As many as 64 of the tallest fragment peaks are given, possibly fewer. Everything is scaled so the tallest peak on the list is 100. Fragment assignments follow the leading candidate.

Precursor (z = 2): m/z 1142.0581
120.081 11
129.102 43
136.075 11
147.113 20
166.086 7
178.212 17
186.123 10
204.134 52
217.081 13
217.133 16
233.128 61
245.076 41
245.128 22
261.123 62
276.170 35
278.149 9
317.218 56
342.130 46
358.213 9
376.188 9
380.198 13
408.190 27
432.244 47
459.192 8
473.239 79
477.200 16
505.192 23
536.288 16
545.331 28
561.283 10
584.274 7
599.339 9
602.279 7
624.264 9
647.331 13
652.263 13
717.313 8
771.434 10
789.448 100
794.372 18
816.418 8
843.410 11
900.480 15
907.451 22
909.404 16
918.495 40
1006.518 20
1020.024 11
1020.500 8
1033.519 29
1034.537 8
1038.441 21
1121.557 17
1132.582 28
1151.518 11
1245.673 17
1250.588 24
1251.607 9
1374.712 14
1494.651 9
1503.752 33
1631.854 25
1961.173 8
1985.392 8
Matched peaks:
- 147.113: y1
- 204.134: y2
- 317.218: y3
- 432.244: y4
- 545.331: y5
- 789.448: y7
- 918.495: y8
- 1033.519: y9
- 1132.582: y10
- 1245.673: y11
- 1374.712: y12
- 1503.752: y13
- 1631.854: y14
- 816.418: y14++
- 1020.024: y17++
- 245.076: b2
- 342.130: b3
- 505.192: b4
- 652.263: b5
- 909.404: b7
- 1038.441: b8
- 1151.518: b9
- 1250.588: b10
- 1494.651: b12
- 129.102: y1-H2O
- 186.123: y2-H2O
- 771.434: y7-H2O
- 900.480: y8-H2O
- 217.081: a2
- 477.200: a4
- 624.264: a5
- 217.133: int PF-CO
- 233.128: int PY-CO
- 245.128: int PF
- 261.123: int PY
- 276.170: int FK
- 358.213: int PFL
- 376.188: int FLD
- 408.190: int PYF
- 473.239: int PFLD
- 536.288: int PYFK
- 794.372: int PYFKEE
- 120.081: imm F
- 136.075: imm Y
Suggested sequence: DEPYFKEELVDEPFLDLGK
Certainty: 0.99
Modified residues: none; Theoretical neutral mass: 2282.0994 Da; Precursor error: +1.0 ppm; Matched intensity: 85%; Backbone bonds with an ion: 16 of 18; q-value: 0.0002; Precursor neutral mass: 2282.102 Da; Residues whose order the peaks leave open: D1-E2, P13-F14

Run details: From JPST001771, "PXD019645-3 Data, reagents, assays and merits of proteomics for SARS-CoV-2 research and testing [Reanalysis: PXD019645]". The study provides deep proteomes of cell line models used in SARS-CoV-2 research (Calu-3, Caco-2, ACE2-transfected A549, Vero E6) and follows proteome changes upon SARS-CoV-2 infection of Vero E6 cells. It also builds spectral libraries for DIA and PRM assays of viral proteins. Sample conditions: material: cells. Peptides were generated by digestion with trypsin. The mass spectrometer used for acquisition was Orbitrap Fusion Lumos.